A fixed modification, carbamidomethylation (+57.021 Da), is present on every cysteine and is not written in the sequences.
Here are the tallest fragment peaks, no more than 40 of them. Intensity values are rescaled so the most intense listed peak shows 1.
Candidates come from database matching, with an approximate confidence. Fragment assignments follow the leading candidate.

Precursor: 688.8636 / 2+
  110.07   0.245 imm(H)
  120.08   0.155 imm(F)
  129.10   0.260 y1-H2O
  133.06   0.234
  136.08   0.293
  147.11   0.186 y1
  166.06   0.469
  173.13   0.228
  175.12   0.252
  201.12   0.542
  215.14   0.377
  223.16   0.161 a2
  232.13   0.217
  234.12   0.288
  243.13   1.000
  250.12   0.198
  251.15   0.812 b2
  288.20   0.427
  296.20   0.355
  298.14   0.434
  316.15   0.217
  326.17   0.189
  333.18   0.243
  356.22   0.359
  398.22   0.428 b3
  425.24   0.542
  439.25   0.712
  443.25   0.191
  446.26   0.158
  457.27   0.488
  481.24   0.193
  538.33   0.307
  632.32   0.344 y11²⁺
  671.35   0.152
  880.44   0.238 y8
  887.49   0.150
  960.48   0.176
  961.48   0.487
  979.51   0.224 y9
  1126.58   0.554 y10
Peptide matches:
* IHFVAEGEVTFK [90%]
Modified residues: none; Molecular formula: C65H97N15O18; Monoisotopic mass: 1375.7136 Da; Precursor error: -0.7 ppm; Explained intensity: 27%; Backbone bonds with an ion: 5 of 11; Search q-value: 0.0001; Protein: Heat shock protein 83 (PSYICH_LOCUS3744, A0A9P0CMD7); Protein positions: 372-383; Species: Psylliodes chrysocephalus; Observed mass: 1375.713 Da

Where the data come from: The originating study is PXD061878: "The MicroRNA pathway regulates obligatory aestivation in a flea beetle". In terms of species, the sample is from Psylliodes chrysocephalus. The sample: material: whole body, adult females (pool of 4). The proteins had been digested by trypsin. Fragmentation was carried out by HCD, with Q Exactive as the instrument.